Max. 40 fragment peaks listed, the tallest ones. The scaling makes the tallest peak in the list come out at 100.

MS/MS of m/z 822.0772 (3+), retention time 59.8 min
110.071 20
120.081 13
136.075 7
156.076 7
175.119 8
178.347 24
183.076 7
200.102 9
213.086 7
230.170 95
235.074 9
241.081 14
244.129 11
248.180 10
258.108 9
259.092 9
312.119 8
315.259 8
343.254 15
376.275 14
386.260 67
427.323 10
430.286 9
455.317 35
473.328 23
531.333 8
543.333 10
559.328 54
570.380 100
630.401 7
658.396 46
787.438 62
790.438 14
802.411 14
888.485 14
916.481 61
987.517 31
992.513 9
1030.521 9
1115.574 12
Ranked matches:
  (+229.16)-LSEVEEAQEASM(+15.99)ETDPK(+229.16)P (prob. 0.99)
Modifications: a TMT 6/10/11-plex tag on the N-terminus, oxidation on M12 and a TMT 6/10/11-plex tag on K17; Elemental formula: C98[13C]8H172N22[15N]2O40S; Error: +0.2 ppm; Bond coverage: 10 of 17; Protein: THO complex subunit 7 (THOC7, Q6I9Y2); Neutral mass: 2463.210 Da; Stretches of unproven order: E9-D15, K17-P18
Explained peaks:
473.328: y2
570.380: y3
343.254: b1
430.286: b2
559.328: b3
658.396: b4
787.438: b5
916.481: b6
987.517: b7
1115.574: b8
455.317: y2-H2O
315.259: a1
531.333: a3
630.401: a4
888.485: a6
200.102: internal AQ
213.086: internal DP
235.074: internal SM(+15.99)
241.081: internal EE-H2O
258.108: internal QE
259.092: internal EE
230.170: whole tag

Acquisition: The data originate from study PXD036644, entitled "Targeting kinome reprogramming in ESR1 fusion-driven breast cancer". Species in the dataset: Homo sapiens and Mus musculus. Sample conditions: material: patient-derived xenograft tumor; clinical group: ER-positive breast cancer; fraction: 05. The protease here was trypsin. Fragmentation by HCD; spectra measured on LTQ Orbitrap.